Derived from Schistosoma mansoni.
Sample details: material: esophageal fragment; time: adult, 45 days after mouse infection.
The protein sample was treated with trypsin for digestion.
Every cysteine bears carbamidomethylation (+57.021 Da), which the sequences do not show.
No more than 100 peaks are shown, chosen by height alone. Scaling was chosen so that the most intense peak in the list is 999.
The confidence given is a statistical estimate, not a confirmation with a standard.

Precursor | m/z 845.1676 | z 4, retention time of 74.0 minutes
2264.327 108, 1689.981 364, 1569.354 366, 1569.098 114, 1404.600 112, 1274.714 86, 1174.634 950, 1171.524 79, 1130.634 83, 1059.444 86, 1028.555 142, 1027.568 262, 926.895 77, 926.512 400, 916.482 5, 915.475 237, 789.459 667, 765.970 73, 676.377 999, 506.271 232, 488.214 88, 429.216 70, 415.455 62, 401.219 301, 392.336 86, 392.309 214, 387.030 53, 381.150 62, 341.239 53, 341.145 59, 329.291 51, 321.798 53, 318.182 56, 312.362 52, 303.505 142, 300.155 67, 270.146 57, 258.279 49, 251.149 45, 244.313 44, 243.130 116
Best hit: ELGFITLNEHNYGEPNEFVFTHIGLPYAR
Conf.: good, 90%
Also possible: none in contention
Modifications: none
Formula: C157H225N39O45
Theoretical neutral mass: 3376.6517 Da
Precursor mass error: -3.1 ppm
Bonds covered: 8 of 28
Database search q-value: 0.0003
Organism: Schistosoma mansoni
Annotated peaks: b2 (243.130), int(HI) (251.149), b3 (300.155), int(LGF) (318.182), int(EPN) (341.145), int(NEH) (381.150), b4-H2O (429.216), int(PNEF) (488.214), y4 (506.271), y6 (676.377), y7 (789.459), y8 (926.512), y9 (1027.568), y10 (1174.634)